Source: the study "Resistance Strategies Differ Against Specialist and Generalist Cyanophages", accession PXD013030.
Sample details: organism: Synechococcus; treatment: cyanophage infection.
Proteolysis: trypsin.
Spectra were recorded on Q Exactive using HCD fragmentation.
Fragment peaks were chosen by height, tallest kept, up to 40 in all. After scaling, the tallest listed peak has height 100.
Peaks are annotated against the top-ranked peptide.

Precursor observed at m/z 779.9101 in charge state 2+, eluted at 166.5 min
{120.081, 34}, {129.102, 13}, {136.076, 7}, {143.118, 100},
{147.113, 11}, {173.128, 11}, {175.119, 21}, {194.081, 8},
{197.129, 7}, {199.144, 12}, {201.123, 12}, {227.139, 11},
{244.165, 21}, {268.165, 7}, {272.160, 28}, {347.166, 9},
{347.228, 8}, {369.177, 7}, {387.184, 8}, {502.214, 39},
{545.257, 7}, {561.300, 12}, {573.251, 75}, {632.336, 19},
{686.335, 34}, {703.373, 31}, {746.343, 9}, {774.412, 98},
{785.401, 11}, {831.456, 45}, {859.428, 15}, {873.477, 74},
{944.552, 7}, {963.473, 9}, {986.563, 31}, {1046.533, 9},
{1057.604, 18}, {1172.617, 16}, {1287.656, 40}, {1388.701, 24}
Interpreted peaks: {"175.119": "y1 +R", "347.166": "y3 +GD", "561.300": "y5 +TL", "632.336": "y6 +A", "703.373": "y7 +A", "774.412": "y8 +A", "873.477": "y9 +V", "986.563": "y10 +L", "1057.604": "y11 +A", "1172.617": "y12 +D", "1287.656": "y13 +D", "1388.701": "y14 +T", "272.160": "b2 +[+57.0215]-IT", "387.184": "b3 +D", "502.214": "b4 +D", "573.251": "b5 +A", "686.335": "b6 +L", "785.401": "b7 +V", "369.177": "b3-18", "143.118": "a1", "244.165": "a2", "545.257": "a5"}
Candidates:
  [+57.0215]-ITDDALVAAATLGDR	0.85
Modifications: carbamidomethylation on the N-terminus; Calculated monoisotopic mass: 1557.7999 Da; Precursor mass error: +3.7 ppm; Intensity explained: 76%; Neutral mass: 1557.806 Da